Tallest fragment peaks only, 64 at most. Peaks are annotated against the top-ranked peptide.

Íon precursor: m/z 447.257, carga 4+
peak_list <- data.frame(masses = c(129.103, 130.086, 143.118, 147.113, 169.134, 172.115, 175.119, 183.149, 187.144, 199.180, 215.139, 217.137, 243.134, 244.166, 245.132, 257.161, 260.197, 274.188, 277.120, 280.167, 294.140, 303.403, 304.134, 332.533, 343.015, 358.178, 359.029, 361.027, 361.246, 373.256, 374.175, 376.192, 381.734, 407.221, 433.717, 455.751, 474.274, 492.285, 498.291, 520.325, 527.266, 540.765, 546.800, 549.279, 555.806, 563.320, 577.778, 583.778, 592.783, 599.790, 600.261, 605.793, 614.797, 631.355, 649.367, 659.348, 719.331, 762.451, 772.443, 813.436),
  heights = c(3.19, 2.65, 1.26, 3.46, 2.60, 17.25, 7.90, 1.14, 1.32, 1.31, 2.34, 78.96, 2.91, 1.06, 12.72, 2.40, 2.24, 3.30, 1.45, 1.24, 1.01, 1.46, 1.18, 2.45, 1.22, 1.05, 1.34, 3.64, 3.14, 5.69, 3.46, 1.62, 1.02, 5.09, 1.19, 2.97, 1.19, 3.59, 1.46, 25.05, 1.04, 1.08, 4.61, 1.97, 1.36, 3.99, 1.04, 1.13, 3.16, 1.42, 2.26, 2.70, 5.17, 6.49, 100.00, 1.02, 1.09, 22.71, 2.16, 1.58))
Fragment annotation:
- y(1)-18, 129.10
- y(1)-17, 130.09
- y(1), 147.11
- a(2), 199.18
- y(2), 260.20
- y(3), 361.25
- b(7)^2, 407.22
- b(8)^2, 455.75
- y(4)-18, 474.27
- y(4), 492.29
- b(10)-18^2, 546.80
- b(10)^2, 555.81
- y(5), 563.32
- b(7), 813.44
Potential peptides:
  LLHTPHNPISLAMTLK (probable)
Chemical formula: C81H136N22O21S
Calculated mass: 1784.9971 Da
Share of listed intensity explained: 10%
Bonds covered: 8 of 15
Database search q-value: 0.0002
Protein match: O-phosphoseryl-tRNA(Sec) selenium transferase (SEPSECS, Q9HD40)
Position in protein: 363-378
Organism: Homo sapiens
Measured neutral mass: 1784.999 Da
Order taken from the database: L1-N7, I9-S10

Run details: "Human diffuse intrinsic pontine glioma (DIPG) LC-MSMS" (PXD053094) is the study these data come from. Source organism: Homo sapiens. Conditions of this sample: material: anti-Flag immunoprecipitate from whole-cell lysate; extract: Flag affinity pull-down, SDS-PAGE gel bands. Proteolytic enzyme: trypsin. Note that the data were acquired on Q Exactive HF with HCD fragmentation.